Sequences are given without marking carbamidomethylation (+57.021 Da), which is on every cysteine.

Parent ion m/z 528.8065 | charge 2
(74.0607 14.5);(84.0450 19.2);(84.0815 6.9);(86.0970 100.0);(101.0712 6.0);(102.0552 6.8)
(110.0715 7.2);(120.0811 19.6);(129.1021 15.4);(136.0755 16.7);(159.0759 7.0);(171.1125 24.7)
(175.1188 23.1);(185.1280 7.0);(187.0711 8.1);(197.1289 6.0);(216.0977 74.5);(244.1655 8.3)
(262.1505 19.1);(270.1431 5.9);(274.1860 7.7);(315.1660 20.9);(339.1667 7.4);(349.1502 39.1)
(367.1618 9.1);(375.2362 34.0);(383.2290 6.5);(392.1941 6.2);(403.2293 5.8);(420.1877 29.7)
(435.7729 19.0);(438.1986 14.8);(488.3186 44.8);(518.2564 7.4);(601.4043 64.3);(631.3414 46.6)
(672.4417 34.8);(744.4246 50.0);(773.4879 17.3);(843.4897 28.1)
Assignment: EGPTALILSR (99%)
Calculated mass: 1055.5975 Da
Precursor error: +0.9 ppm
Intensity explained: 51%
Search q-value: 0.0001
Protein: Transketolase (TKT2, B8BTR4)
Location: 516-525
Observed mass: 1055.598 Da
Ions assigned: {"imm(L/I)": 86.0970, "y(5)": 601.4043, "y(4)": 488.3186, "y(6)": 672.4417, "y(3)": 375.2362, "y(1)": 175.1188, "imm(E-H2O)": 84.0450, "y(2)": 262.1505, "y(8)²⁺": 435.7729, "y(7)": 773.4879, "b(5)-H2O": 438.1986, "imm(T)": 74.0607, "b(4)-H2O": 367.1618, "b(2)": 187.0711, "a(2)": 159.0759, "int AL": 185.1280, "a(1)": 102.0552, "int PTAL": 383.2290, "int PTA": 270.1431}
Probably mixed in: TNVLLDEVR [z=2] - b(2) 216.0977, y(2) 274.1860, b(3) 315.1660, y(3) 403.2293, y(4) 518.2564, y(5) 631.3414, y(6) 744.4246, y(7) 843.4897

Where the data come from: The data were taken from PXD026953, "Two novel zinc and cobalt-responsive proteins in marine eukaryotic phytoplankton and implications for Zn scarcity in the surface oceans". Sample details: organism: Thalassiosira pseudonana; strain: CCMP1335; material: whole cells; treatment: zinc added (no cobalt); time: log phase; medium: EDTA-buffered trace metal seawater medium. Enzymatic digestion was performed using trypsin. The data come from Q Exactive.